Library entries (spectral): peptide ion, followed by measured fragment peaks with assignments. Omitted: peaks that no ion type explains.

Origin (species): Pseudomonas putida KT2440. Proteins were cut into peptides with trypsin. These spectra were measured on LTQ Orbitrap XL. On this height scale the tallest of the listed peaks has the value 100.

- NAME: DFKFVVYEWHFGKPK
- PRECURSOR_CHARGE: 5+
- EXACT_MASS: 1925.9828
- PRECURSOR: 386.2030
m/z (Th);Height;ion
136.0751;100;Imm-Y
147.1117;7;y1
159.0910;13;Imm-W
226.1540;9;y2-H2O
235.1062;23;a2
244.1649;32;y2
324.1435;10;int(WH)
357.2042;21;y6^2
429.2780;4;y4
450.2451;21;b7^2
505.7648;36;y8-H2O^2
514.7679;14;b8^2
538.2633;33;b4
576.3514;15;y5
596.2993;35;y9^2
637.3308;11;b5
713.4085;7;y6
Conf.: almost certain, 99%

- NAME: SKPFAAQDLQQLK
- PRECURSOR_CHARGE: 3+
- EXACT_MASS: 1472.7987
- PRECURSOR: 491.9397
m/z (Th);Height;ion
120.0809;10;Imm-F
129.1020;100;y1-H2O
130.0861;10;y1-NH3
147.1124;25;y1
198.1231;2;b2-H2O
216.1333;24;b2
217.1335;25;int(PF-CO)
242.1501;2;int(LQ)
245.1277;18;int(PF)
260.1966;3;y2
316.1647;32;int(PFA)
387.2023;12;int(PFAA)
388.2513;5;y3
427.7379;3;y7-H2O^2
499.2881;16;y4-NH3
514.2639;5;b5-NH3
516.3125;21;y4
531.2894;17;b5
602.3311;5;b6
629.3970;21;y5
630.2845;11;int(PFAAQD)
744.4216;41;y6
845.4057;9;b8
855.4611;15;y7-NH3
872.4772;2;y7
Conf.: almost certain, 99%